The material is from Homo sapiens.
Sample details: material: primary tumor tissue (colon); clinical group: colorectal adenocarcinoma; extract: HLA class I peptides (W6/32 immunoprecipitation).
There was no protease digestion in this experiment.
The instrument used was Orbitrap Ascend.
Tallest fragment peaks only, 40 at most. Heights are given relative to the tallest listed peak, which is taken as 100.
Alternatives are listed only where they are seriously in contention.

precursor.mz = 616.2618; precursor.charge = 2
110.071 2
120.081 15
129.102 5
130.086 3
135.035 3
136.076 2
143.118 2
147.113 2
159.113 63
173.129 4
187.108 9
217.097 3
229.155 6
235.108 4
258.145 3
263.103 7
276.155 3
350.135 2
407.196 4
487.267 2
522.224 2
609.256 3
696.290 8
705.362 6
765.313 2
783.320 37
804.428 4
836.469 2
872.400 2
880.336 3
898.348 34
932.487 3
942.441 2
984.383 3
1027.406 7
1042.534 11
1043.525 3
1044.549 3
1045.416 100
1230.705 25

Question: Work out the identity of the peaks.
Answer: 120.081 (Imm-F), 129.102 (y1-H2O), 130.086 (y1-NH3), 147.113 (y1), 159.113 (a2), 187.108 (b2), 235.108 (FD-CO internal), 258.145 (y2-H2O), 263.103 (FD internal), 276.155 (y2), 350.135 (FDS internal), 407.196 (y3), 522.224 (y4), 609.256 (y5), 696.290 (y6), 765.313 (y7-H2O), 783.320 (y7), 880.336 (y8-H2O), 898.348 (y8), 1027.406 (y9-H2O), 1045.416 (y9)

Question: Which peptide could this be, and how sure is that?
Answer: SVFDSSSDMEK
Conf.: confident

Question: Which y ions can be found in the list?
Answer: y1, y2, y3, y4, y5, y6, y7, y8 and y9.

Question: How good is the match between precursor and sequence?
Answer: The mass error is +1.3 ppm, as the calculated m/z is 616.2610.